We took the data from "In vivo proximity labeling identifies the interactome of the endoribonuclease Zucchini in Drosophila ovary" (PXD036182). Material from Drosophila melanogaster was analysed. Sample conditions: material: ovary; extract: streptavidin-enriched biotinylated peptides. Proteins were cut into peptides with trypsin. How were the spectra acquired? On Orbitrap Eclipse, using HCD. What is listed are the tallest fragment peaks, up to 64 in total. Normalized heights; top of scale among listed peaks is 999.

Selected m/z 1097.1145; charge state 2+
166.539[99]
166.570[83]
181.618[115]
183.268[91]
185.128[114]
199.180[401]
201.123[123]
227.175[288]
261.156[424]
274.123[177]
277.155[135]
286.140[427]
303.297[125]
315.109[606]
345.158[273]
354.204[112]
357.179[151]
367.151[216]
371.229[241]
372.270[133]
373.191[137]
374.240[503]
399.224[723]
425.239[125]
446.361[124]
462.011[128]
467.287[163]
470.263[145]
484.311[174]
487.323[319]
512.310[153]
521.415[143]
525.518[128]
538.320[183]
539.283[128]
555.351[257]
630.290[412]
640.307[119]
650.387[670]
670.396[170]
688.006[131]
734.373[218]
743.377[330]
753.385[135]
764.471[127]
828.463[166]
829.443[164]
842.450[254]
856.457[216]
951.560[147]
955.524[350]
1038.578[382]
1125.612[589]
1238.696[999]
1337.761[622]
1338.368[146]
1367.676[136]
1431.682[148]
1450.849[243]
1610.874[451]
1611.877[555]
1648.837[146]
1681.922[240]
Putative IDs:
1. LLGDLAC[+57.0215]LVLSSSTIYILNK | 99%
PTMs: carbamidomethylation on C7 | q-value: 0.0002 | Protein: LD43650p (Mtch, Q9V3Y4) | Organism: Drosophila melanogaster | Observed mass: 2192.214 Da | Order not shown by the fragments: G3-D4, S13-I15, N19-K20
Peaks accounted for: 1238.70 y(11); 399.22 b(4); 650.39 y(5); 1337.76 y(12); 1125.61 y(10); 1611.88 y(14) M+1; 374.24 y(3); 1610.87 y(14); 286.14 internal-LGD; 261.16 y(2); 199.18 a(2); 1038.58 y(9); 955.52 b(9); 743.38 b(7); 487.32 y(4); 227.18 b(2); 345.16 internal-LAC[+57.0215]; 1450.85 y(13); 371.23 a(4); 1681.92 y(15); 856.46 b(8); 274.12 internal-C[+57.0215]L; 484.31 a(5); 828.46 a(8); 512.31 b(5); 357.18 internal-GDLA; 951.56 y(8); 373.19 internal-C[+57.0215]LV; 277.16 internal-IY; 201.12 internal-LS; 185.13 internal-LA